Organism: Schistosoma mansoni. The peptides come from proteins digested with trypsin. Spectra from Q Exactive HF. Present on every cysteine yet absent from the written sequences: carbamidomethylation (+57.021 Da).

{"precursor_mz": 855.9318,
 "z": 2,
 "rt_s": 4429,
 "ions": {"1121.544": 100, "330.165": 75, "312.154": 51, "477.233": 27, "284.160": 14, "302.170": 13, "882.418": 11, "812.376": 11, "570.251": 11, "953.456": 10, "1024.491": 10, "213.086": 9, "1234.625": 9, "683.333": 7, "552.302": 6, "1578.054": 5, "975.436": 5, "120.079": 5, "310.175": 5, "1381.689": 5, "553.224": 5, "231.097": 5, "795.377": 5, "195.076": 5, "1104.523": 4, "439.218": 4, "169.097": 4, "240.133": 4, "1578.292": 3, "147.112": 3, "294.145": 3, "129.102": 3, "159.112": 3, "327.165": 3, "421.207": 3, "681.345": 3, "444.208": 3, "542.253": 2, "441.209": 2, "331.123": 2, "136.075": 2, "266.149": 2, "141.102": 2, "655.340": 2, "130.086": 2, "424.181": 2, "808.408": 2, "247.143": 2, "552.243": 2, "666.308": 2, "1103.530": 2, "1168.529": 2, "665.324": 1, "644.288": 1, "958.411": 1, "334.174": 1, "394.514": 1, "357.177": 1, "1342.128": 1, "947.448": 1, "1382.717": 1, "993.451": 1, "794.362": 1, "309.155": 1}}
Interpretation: [+42.0106]-TSVFLPAASNEIEYK
Estimated probability: 99%
PTMs: acetylation on the N-terminus
Chemical formula: C78H119N17O26
Theoretical neutral mass: 1709.8512 Da
Mass error: -1.3 ppm
Share of listed intensity explained: 81%
Bonds covered: 12 of 14
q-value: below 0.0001
From protein: Putative l-lactate dehydrogenase (G4VRF8)
Protein's organism: Schistosoma mansoni
Observed mass: 1709.849 Da
Order not shown by the fragments: T1-S2, S9-N10
Peak annotations:
  147.112 y1
  310.175 y2
  439.218 y3
  552.302 y4
  681.345 y5
  882.418 y7
  953.456 y8
  1024.491 y9
  1121.544 y10
  1234.625 y11
  1381.689 y12
  231.097 b2
  330.165 b3
  477.233 b4
  129.102 y1-H2O
  130.086 y1-NH3
  421.207 y3-H2O
  1103.530 y10-H2O
  1104.523 y10-NH3
  213.086 b2-H2O
  312.154 b3-H2O
  302.170 a3
  141.102 int PA-CO
  169.097 int PA
  240.133 int PAA
  247.143 int VF
  327.165 int PAAS
  331.123 int SNE
  334.174 int SVF
  357.177 int NEI
  441.209 int PAASN
  444.208 int SNEI
  570.251 int PAASNE
  120.079 imm F
  136.075 imm Y